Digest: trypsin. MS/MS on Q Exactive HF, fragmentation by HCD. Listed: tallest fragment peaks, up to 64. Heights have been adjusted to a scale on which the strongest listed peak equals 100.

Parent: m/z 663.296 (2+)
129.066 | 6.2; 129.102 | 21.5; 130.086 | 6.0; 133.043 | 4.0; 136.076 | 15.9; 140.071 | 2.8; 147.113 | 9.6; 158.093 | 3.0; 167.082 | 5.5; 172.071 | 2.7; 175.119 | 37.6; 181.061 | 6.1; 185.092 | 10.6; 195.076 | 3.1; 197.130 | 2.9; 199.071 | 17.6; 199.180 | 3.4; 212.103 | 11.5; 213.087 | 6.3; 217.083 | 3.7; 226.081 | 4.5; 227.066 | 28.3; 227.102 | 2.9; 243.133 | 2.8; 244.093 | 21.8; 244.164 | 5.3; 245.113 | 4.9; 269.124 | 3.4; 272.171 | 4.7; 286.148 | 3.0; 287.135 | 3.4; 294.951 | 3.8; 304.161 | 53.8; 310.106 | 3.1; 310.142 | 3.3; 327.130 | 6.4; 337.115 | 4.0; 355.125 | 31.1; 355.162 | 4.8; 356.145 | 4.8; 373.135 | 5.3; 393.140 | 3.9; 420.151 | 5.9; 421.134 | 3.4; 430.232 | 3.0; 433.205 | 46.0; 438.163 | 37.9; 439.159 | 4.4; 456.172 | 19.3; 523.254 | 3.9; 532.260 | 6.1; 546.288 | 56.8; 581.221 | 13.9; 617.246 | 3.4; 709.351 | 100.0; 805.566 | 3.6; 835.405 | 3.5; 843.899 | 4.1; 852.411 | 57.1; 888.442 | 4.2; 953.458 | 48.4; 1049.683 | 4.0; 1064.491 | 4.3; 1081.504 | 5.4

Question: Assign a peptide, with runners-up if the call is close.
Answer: EDQTE(+14.02)YLEER, probability 90%

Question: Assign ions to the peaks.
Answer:
imm Y	136.076
y_1-NH3	158.093
y_1	175.119
a_2	217.083
b_2-H2O	227.066
TE(+14.02)-H2O internal	227.102
LE internal	243.133
DQ internal	244.093
TE(+14.02) internal	245.113
y_2-H2O	286.148
y_2-NH3	287.135
y_2	304.161
b_3-H2O	355.125
b_3	373.135
y_3	433.205
b_4-H2O	456.172
y_8-H2O²⁺	532.260
y_4	546.288
b_5	617.246
y_5	709.351
y_6	852.411
y_7	953.458
y_8-NH3	1064.491

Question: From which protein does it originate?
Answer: Heat shock protein HSP 90-alpha (HSP90AA1, P07900, Homo sapiens), residues 192 to 201 (other genes whose proteins hold it: 5).

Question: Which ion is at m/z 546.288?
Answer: m/z 546.288 is assigned as y_4, that is, the last 4 residues (LEER), charge 1+.